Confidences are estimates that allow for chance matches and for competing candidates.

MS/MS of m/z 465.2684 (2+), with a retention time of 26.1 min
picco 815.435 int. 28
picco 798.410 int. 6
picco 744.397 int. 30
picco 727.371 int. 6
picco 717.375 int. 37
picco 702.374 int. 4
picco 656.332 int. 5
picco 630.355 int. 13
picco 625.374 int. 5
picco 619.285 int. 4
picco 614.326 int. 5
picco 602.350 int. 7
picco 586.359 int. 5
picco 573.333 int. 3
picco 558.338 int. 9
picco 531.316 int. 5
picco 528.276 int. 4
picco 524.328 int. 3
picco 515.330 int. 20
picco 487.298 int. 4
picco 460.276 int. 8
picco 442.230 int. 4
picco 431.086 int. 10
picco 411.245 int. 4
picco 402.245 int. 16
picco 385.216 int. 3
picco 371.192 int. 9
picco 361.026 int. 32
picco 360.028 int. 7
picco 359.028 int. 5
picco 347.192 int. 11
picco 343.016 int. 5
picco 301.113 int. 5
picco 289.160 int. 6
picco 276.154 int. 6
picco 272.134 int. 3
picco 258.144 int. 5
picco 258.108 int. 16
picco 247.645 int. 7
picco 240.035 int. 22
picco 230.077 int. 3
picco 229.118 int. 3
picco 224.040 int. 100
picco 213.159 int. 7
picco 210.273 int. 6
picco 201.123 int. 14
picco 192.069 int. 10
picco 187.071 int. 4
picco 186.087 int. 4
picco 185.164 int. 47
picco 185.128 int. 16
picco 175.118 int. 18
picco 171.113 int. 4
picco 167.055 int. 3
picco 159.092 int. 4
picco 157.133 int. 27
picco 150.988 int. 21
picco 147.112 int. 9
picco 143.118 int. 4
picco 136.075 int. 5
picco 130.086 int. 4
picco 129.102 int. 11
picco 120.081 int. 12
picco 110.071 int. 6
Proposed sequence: LVDAALAEK
Chance of being right: 99%
Molecular formula: C41H72N10O14; Theoretical neutral mass: 928.5229 Da; Mass error: -0.8 ppm; Cleavages seen: 7 of 8; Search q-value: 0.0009; Order not shown by the fragments: L1-V2
Ions assigned: 129.102 y(1)-H2O, 130.086 y(1)-NH3, 147.112 y(1), 185.164 a(2), 213.159 b(2), 258.108 internal DAA, 258.144 y(2)-H2O, 276.154 y(2), 347.192 y(3), 371.192 internal DAAL, 460.276 y(4), 531.316 y(5), 602.350 y(6), 717.375 y(7)

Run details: Protease used: trypsin. Instrument | Q Exactive HF.